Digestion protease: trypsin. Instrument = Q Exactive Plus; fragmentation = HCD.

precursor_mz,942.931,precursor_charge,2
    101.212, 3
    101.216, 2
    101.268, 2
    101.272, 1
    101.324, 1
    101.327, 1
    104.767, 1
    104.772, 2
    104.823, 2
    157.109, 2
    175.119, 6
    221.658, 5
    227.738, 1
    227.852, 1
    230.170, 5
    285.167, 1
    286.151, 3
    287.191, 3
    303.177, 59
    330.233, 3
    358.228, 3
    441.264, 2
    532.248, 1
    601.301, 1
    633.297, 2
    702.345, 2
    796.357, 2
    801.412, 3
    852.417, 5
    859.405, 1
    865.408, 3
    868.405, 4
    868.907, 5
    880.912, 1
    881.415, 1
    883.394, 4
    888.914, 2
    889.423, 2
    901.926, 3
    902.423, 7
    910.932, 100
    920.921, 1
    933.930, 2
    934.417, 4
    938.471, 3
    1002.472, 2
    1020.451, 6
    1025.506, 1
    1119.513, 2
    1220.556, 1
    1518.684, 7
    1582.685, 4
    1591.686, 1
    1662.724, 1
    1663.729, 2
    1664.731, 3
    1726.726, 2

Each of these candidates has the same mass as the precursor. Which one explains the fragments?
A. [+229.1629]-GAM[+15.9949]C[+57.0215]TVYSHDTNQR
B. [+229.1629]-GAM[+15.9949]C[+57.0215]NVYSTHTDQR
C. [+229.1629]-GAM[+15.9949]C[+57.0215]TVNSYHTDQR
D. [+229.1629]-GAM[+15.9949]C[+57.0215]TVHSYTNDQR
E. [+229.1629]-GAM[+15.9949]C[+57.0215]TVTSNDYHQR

D, that is, [+229.1629]-GAM[+15.9949]C[+57.0215]TVHSYTNDQR. b and y ions that find a matching peak: 10 for A, 6 for B, 9 for C, 14 for D and 9 for E.

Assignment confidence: secure, 99%
Annotation: y1 (175.119); y2 (303.177); y4 (532.248); y5 (633.297); y6 (796.357); y7 (883.394); y8 (1020.451); y9 (1119.513); y10 (1220.556); b1 (287.191); b2 (358.228); b6 (865.408); b7 (1002.472); b12 (1582.685); y1-H2O (157.109); y2-H2O (285.167); y2-NH3 (286.151); b3-CH4SO (441.264); b5-CH4SO (702.345); b6-CH4SO (801.412); b7-CH4SO (938.471); b8-CH4SO (1025.506); b12-CH4SO (1518.684); a2 (330.233); p-CH4SO++ (910.932); p-H2O++ (933.930); p-NH3++ (934.417); tag ion (230.170)